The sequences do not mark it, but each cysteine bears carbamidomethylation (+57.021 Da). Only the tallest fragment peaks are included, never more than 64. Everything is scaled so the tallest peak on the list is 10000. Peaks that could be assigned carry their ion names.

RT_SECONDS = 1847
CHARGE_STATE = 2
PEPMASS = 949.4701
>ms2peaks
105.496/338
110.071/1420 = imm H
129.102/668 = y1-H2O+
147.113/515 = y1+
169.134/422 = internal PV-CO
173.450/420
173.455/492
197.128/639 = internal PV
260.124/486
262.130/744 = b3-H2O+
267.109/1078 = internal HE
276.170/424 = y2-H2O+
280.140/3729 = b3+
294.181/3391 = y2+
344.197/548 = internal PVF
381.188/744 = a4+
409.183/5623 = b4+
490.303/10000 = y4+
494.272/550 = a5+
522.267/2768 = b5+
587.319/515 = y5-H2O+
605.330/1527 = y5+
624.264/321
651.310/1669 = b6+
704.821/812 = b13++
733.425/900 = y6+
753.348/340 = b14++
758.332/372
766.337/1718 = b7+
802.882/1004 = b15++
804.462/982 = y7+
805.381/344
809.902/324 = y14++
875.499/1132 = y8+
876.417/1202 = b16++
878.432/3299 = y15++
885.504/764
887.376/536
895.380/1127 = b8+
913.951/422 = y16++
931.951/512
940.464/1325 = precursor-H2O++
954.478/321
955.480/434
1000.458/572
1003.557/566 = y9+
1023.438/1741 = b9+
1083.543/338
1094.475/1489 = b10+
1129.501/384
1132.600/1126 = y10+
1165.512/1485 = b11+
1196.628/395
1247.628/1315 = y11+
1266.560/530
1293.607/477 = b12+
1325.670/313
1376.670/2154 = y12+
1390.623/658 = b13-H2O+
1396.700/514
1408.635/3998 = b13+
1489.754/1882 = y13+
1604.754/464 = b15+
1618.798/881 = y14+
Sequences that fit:
- AAHEIEDEQAAKDPVFK (prob. 0.99)
Matched intensity: 89%
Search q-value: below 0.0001
Taxon: Sulfurospirillum multivorans
Precursor neutral mass: 1896.926 Da

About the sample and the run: Species in the dataset: Sulfurospirillum multivorans and Sulfurospirillum cavolei NBRC 109482. Sample conditions: material: cells; extract: crude extract, short SDS gel cleanup. The digestion used trypsin. Setup: Orbitrap Fusion, HCD.